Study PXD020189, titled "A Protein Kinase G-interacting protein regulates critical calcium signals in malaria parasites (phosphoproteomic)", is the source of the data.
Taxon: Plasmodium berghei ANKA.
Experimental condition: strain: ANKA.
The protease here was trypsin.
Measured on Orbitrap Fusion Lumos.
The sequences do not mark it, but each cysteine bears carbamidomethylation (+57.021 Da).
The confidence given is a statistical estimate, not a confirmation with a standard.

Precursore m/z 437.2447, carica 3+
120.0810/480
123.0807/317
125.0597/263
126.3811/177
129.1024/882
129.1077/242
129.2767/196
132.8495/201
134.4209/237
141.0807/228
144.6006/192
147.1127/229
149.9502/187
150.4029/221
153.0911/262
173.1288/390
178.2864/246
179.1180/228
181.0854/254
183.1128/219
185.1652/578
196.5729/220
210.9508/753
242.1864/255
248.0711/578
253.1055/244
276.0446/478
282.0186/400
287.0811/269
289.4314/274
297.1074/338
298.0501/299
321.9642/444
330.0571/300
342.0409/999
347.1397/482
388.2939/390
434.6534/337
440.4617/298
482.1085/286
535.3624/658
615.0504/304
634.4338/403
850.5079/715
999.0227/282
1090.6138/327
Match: SCVISEVFLKK - 0.99
Chemical formula: C59H100N14O17S; Error: +0.8 ppm; Explained intensity: 29%; Source protein: Tyrosine kinase-like protein, putative (PBANKA_1362100, A0A509AYI7); Protein's organism: Plasmodium berghei; Measured neutral mass: 1308.712 Da; Order not shown by the fragments: S1-C2, S5-E6, L9-K10
Peak labels:
120.0810  imm. F
129.1024  y1-H2O+
147.1127  y1+
248.0711  b2+
347.1397  b3+
388.2939  y3+
535.3624  y4+
634.4338  y5+
850.5079  y7+